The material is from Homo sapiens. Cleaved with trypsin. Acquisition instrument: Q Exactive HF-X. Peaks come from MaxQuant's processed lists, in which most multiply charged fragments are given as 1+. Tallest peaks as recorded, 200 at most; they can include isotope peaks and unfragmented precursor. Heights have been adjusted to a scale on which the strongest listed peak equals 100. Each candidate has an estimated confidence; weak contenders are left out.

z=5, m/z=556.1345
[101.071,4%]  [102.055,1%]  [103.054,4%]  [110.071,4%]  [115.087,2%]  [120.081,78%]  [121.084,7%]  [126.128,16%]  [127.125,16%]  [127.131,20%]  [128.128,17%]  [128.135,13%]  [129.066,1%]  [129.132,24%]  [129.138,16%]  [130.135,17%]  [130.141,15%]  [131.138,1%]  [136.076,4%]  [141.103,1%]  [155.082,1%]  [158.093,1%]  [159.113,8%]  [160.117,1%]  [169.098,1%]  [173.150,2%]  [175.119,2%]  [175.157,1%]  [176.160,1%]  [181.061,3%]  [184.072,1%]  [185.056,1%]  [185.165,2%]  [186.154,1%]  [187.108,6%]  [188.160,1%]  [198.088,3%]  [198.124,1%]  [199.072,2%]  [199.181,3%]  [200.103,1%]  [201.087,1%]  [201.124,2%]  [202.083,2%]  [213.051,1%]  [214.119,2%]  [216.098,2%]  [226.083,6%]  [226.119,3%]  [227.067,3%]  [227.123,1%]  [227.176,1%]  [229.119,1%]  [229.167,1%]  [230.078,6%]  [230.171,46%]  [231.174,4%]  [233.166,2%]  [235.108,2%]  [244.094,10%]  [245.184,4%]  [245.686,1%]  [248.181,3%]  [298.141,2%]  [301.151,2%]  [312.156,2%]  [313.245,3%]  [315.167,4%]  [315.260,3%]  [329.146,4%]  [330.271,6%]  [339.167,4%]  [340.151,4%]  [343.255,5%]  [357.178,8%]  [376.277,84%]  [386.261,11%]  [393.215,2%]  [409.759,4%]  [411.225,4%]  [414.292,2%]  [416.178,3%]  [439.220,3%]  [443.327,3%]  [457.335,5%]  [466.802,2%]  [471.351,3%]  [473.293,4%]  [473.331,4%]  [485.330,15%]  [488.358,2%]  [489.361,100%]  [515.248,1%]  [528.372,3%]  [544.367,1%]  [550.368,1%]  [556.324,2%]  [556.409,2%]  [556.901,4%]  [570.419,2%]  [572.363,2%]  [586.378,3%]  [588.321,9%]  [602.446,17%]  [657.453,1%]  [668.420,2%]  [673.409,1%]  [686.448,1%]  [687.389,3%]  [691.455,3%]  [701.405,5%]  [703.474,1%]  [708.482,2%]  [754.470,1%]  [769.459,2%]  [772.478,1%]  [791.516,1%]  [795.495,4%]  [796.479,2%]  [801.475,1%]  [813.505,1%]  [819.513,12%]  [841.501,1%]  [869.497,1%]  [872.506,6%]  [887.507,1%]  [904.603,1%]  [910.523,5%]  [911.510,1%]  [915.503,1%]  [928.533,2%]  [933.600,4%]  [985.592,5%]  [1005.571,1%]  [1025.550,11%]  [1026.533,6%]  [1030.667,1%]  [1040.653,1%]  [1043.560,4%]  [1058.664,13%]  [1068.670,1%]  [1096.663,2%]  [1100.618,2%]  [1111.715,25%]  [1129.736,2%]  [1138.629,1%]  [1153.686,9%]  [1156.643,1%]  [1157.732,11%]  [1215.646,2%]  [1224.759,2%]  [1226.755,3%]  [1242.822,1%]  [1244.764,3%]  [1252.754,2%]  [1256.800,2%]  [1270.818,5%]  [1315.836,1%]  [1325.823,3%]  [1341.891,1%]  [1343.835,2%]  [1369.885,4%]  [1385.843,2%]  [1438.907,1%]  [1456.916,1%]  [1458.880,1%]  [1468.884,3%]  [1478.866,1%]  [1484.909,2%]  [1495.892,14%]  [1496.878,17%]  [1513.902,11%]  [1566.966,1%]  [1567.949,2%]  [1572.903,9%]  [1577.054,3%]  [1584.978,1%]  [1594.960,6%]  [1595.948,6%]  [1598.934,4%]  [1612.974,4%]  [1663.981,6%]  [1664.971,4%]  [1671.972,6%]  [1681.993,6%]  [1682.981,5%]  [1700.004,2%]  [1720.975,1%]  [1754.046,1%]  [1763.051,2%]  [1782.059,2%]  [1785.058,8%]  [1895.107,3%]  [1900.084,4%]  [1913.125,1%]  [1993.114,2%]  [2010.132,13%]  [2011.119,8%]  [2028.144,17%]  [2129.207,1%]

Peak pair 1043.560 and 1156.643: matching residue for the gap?
The two peaks differ by 113.083; this matches leucine or isoleucine (L/I), residue mass 113.084.

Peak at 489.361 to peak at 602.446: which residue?
A difference of 113.085 is observed; it matches leucine or isoleucine (L/I), residue mass 113.084.

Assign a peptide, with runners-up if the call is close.
QDLVK(+229.16)DDIK(+229.16)VSVNDFIIK(+229.16)
ID confidence: confident, 99%

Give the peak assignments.
489.36 is y2 | 376.28 is y1 | 120.08 is Imm-F | 230.17 is whole tag | 129.13 is tag reporter | 127.13 is tag reporter | 128.13 is tag reporter | 602.45 is y3 | 130.14 is tag reporter | 1496.88 is b9-NH3 | 2028.14 is b14 | 126.13 is tag reporter | 127.13 is tag reporter | 129.14 is tag reporter | 130.14 is tag reporter | 1495.89 is b9-H2O | 2010.13 is b14-H2O | 128.14 is tag reporter | 1513.90 is b9 | 1025.55 is b7-H2O | 244.09 is b2 | 588.32 is int K(+229.16)DD | 159.11 is int VS-CO | 357.18 is b3 | 2011.12 is b14-H2O isotope | 121.08 is Imm-F isotope | 1681.99 is b11-H2O | 1595.95 is b10-NH3 | 226.08 is b2-H2O | 187.11 is int VS | 1594.96 is b10-H2O | 230.08 is int ND | 1026.53 is b7-NH3 | 910.52 is b6-H2O | 457.34 is int VK(+229.16) | 701.41 is int K(+229.16)DDI | 101.07 is a1 | 245.18 is y2++ | 340.15 is b3-NH3 | 1043.56 is b7 | 1612.97 is b10 | 339.17 is b3-H2O | 795.50 is b5-H2O | 473.29 is int K(+229.16)D | 329.15 is int VND | 231.17 is whole tag isotope | 687.39 is int VK(+229.16)DD | 586.38 is int DIK(+229.16) | 416.18 is int SVND | 199.18 is int II-CO | 227.07 is b2-NH3 | 471.35 is y2-H2O | 439.22 is b4-NH3 | 1895.11 is b13-H2O | 572.36 is int VK(+229.16)D | 570.42 is int LVK(+229.16) | 201.12 is int DL-CO | 216.10 is a2 | 214.12 is int VN | 1782.06 is b12-NH3 | 1700.00 is b11 | 796.48 is b5-NH3 | 202.08 is int ND-CO | 928.53 is b6 | 301.15 is int SVN | 1138.63 is b8-H2O | 911.51 is b6-NH3 | 1584.98 is a10 | 813.51 is b5 | 657.45 is int IK(+229.16)VS | 544.37 is int K(+229.16)VS | 229.12 is int DL | 131.14 is tag reporter | 169.10 is int VS-H2O | 1913.13 is b13 | 841.50 is b11-H2O++ | 227.18 is int II | 245.69 is y2++ isotope | 160.12 is int VS-CO isotope | 1005.57 is b14-H2O++ | 1156.64 is b8

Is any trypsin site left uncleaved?
The peptide has 2, after K5 and K9.

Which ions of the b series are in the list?
b2, b3, b5, b6, b7, b8, b9, b10, b11, b13 and b14.

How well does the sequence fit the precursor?
The theoretical value, m/z 556.1344, yields a relative error of +0.2 ppm.

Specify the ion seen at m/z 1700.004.
The ion at m/z 1700.004 is b11, corresponding to the first 11 residues (QDLVKDDIKVS), charge 1+.